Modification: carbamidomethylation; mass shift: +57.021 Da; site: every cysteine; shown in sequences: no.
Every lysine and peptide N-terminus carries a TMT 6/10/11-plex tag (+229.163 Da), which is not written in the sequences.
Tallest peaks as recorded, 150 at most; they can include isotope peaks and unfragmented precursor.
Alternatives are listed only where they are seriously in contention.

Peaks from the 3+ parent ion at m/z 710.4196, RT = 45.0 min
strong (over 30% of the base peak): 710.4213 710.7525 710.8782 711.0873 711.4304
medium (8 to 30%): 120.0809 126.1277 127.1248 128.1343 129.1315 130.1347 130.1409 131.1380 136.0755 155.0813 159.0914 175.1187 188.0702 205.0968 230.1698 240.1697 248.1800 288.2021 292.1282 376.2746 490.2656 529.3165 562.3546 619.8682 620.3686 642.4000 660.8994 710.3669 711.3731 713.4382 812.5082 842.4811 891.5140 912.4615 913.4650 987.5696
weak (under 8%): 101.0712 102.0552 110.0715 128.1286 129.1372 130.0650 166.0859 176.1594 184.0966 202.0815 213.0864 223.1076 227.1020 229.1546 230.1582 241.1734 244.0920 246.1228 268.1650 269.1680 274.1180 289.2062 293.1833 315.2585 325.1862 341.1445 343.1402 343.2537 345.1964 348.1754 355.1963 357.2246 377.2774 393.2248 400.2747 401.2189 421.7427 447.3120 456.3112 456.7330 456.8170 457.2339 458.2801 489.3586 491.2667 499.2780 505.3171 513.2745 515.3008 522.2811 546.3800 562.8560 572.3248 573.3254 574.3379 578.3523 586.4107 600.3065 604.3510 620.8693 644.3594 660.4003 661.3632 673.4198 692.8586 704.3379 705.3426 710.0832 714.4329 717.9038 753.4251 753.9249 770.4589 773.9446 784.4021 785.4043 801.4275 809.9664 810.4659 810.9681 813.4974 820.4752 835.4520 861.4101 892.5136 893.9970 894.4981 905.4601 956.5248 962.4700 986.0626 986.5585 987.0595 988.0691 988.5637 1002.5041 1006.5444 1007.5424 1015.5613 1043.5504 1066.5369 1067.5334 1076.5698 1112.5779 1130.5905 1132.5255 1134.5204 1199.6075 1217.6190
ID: LLVTVRPDDAPAFEK - 98%
Theoretical neutral mass: 2128.2298 Da
Mass error: +3.4 ppm
Backbone bonds with an ion: 7 of 14
From protein: Phosphoribosylformylglycinamidine synthase subunit PurL (purL, A0ABX6NF98)
Protein positions: 940-954
Residues whose order the peaks leave open: L2-R6, P7-D8, P11-F13
What each peak is: 376.2746 (y1 +K) | 505.3171 (y2 +E) | 820.4752 (y5 +PAF) | 891.5140 (y6 +A) | 1006.5444 (y7 +D) | 893.9970 (y14++) | 343.2537 (b1 +L) | 456.3112 (b6++) | 562.3546 (b8++ +PD) | 619.8682 (b9++ +D) | 447.3120 (b6-H2O++) | 315.2585 (a1) | 102.0552 (immonium E) | 120.0809 (immonium F) | 230.1698 (intact tag) | 126.1277 (reporter) | 127.1248 (reporter) | 128.1286 (reporter) | 128.1343 (reporter) | 129.1315 (reporter) | 129.1372 (reporter) | 130.1347 (reporter) | 130.1409 (reporter) | 131.1380 (reporter) | 377.2774 (y1 iso1) | 456.8170 (b6++ iso1) | 562.8560 (b8++ iso1) | 620.3686 (b9++ iso1) | 620.8693 (b9++ iso2) | 892.5136 (y6 iso1) | 894.4981 (y14++ iso1) | 1007.5424 (y7 iso1)

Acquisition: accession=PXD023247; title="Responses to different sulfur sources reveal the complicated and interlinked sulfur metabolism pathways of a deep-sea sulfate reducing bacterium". The sample analysed here came from Oceanidesulfovibrio marinus. Conditions of this sample: run type: fraction series; strain: CS1; material: cells. Digested with trypsin. MS instrument: Q Exactive Plus | fragmentation: HCD.